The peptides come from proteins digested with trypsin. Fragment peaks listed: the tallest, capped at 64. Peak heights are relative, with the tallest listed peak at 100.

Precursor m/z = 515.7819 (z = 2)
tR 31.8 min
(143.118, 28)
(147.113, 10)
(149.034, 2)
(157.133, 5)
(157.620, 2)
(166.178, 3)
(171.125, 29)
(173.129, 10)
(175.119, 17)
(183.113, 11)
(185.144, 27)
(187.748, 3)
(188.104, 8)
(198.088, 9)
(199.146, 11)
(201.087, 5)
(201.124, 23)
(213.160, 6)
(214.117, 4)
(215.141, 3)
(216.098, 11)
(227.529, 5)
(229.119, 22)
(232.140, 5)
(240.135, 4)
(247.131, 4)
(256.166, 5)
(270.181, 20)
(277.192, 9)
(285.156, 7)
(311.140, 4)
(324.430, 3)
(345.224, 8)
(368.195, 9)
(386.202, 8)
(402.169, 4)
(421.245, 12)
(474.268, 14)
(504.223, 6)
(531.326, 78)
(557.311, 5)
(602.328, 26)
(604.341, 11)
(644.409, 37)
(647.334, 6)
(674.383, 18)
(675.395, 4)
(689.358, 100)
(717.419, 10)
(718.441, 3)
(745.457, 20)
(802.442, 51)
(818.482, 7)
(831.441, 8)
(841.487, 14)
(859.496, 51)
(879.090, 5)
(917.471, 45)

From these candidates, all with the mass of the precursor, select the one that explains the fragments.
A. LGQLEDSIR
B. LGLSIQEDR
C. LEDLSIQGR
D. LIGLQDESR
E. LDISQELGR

Chosen: E (LDISQELGR).

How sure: high
Assignments: y1+ (175.119) | y2+ (232.140) | y3+ (345.224) | y4+ (474.268) | y5+ (602.328) | y6+ (689.358) | y7+ (802.442) | y8+ (917.471) | b2+ (229.119) | a2+ (201.124)